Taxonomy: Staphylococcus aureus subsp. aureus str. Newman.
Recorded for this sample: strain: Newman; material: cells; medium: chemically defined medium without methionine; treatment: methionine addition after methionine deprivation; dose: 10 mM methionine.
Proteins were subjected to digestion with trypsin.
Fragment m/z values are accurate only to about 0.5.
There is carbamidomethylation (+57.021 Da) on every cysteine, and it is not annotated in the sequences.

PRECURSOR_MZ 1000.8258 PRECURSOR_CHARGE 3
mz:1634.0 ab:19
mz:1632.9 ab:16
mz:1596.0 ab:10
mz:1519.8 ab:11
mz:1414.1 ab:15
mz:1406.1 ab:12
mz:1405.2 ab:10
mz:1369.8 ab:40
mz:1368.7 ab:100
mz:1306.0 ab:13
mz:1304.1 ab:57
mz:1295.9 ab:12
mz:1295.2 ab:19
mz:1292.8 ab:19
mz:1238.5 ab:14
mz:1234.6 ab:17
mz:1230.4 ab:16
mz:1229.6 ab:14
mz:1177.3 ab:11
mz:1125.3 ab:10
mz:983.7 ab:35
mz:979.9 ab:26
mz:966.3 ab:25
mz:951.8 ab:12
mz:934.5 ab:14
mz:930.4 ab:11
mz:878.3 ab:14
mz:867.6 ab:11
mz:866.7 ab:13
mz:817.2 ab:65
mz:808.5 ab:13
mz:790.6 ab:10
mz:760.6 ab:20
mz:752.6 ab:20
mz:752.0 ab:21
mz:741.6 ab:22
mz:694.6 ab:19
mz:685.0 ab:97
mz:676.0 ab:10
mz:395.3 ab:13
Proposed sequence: TLDIGGDKELSYLNLPEEM[+15.9949]NPFLGYR (90%)
Mods: oxidation on M19; Molecular formula: C134H206N32O44S; Theoretical neutral mass: 2999.4586 Da; Error: -1.0 ppm; Intensity explained: 68%; Neutral mass: 2999.456 Da
Peaks accounted for:
y3 395.3
y6 752.6
y7 866.7
y11 1368.7
y11^2 685.0
y12^2 741.6
y13 1596.0
y16^2 979.9
b12 1292.8
b14 1519.8
b14^2 760.6
b15 1632.9
b15^2 817.2
b17^2 930.4
b20^2 1125.3
b23^2 1304.1
b25^2 1414.1
b13-H2O^2 694.6
b22-H2O^2 or b22-NH3^2 1238.5
y11 iso1 1369.8
b15 iso1 1634.0